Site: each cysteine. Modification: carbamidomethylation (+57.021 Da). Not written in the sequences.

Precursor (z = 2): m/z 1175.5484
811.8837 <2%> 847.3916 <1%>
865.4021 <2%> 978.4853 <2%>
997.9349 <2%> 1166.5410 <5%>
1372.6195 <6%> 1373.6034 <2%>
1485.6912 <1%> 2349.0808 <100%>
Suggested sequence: LLEGEDAHLSSQQASGQSYSSR
Reliability: 60%
Close rivals: none in contention
Matched peaks:
y13 1372.6195
y14 1485.6912
y15^2 811.8837
y16^2 847.3916
y19^2 997.9349
b8 865.4021
b9 978.4853
precursor-H2O^2 1166.5410

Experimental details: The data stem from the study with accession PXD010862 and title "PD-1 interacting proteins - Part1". Sample: Mus musculus. Protease: trypsin. Spectra from Orbitrap Fusion Lumos. These are deconvoluted peaks, so an ion of higher charge, the precursor included, can appear at its 1+ m/z.